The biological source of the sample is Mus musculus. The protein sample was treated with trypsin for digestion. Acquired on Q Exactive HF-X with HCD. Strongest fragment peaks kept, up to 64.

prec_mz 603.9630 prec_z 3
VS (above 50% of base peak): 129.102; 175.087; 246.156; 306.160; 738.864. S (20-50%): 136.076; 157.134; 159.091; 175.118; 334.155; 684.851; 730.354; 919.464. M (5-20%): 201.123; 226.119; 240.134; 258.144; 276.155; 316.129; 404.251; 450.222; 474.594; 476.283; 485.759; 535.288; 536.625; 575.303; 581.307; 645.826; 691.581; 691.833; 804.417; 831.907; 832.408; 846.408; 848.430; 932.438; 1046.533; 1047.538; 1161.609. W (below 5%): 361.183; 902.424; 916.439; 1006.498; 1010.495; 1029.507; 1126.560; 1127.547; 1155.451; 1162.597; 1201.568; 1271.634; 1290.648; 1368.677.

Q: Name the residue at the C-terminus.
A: It is lysine (K).

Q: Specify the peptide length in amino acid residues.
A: 14 residues long.

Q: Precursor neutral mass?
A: The expression (m/z − 1.00728) × 3 evaluates to 1808.867 Da.

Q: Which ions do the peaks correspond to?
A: 129.10: y1-18, 159.09: immonium W, 258.14: y2-18, 276.16: y2, 306.16: a2, 334.16: b2, 404.25: y3, 535.29: y4, 581.31: y10(2+), 645.83: y11(2+), 730.35: y12-17(2+), 738.86: y12(2+), 831.91: y13(2+), 832.41: y13(2+) isotope, 848.43: y7, 919.46: y8, 1161.61: y10, 1290.65: y11

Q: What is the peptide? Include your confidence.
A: FWWENKANAQMKEK - 0.99

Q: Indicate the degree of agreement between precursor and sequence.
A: Referenced to the computed m/z of 603.9629, the error is +0.2 ppm.

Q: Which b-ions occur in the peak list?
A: b2.

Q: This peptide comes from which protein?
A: Centrosomal AT-AC splicing factor (Cenatac, Q4VA36), residues 105 to 118.

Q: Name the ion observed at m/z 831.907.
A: It is y13(2+) at m/z 831.907: the last 13 residues (WWENKANAQMKEK), charge 2+.